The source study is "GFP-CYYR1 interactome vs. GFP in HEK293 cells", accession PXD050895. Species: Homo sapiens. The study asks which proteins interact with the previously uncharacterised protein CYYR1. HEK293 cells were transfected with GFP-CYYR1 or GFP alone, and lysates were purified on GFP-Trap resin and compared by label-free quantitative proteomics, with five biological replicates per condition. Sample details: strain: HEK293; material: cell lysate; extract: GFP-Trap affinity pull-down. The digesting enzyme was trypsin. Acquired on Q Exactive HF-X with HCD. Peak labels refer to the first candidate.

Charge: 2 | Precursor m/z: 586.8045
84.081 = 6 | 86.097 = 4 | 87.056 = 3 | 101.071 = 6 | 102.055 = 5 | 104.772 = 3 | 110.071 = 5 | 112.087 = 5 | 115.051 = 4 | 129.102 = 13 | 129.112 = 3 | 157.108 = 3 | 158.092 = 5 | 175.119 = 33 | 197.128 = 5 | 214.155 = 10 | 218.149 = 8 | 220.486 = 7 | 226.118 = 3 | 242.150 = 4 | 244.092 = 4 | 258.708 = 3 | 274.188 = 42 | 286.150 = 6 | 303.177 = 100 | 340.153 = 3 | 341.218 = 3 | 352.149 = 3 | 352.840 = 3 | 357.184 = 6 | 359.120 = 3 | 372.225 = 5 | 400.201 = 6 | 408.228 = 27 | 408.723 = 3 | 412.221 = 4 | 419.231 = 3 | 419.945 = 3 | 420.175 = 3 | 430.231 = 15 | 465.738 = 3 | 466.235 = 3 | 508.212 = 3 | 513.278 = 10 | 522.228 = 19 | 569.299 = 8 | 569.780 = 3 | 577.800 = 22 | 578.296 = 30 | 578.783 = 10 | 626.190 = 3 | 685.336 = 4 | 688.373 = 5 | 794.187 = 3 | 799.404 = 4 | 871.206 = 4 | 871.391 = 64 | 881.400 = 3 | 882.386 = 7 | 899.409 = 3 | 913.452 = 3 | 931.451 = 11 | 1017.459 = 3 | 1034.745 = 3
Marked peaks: y1 at 175.119, y2 at 274.188, y6 at 688.373, y7²⁺ at 408.723, y8 at 931.451, y8²⁺ at 466.235, b2 at 242.150, b3 at 357.184, b8 at 899.409, y1-H2O at 157.108, y1-NH3 at 158.092, y7-NH3 at 799.404, y7-NH3²⁺ at 400.201, y8-H2O at 913.452, b3-NH3 at 340.153, b8-H2O at 881.400, b8-NH3 at 882.386, a1 at 101.071, a2 at 214.155, prec-H2O²⁺ at 577.800, prec-NH3²⁺ at 578.296, Imm-K-NH3 at 84.081, Imm-L/I at 86.097, Imm-N at 87.056, Imm-R-NH3 at 112.087, Imm-R at 129.112
Proposed peptide: QLDQGNKDVR
Confidence: 99%
Alternatives: n/a
Mods: none; Error: -0.1 ppm; Bond coverage: 5 of 9; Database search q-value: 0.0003; Protein match: Spartin (SPART, Q8N0X7); Position in protein: 371-380; Organism: Homo sapiens; Neutral mass: 1171.594 Da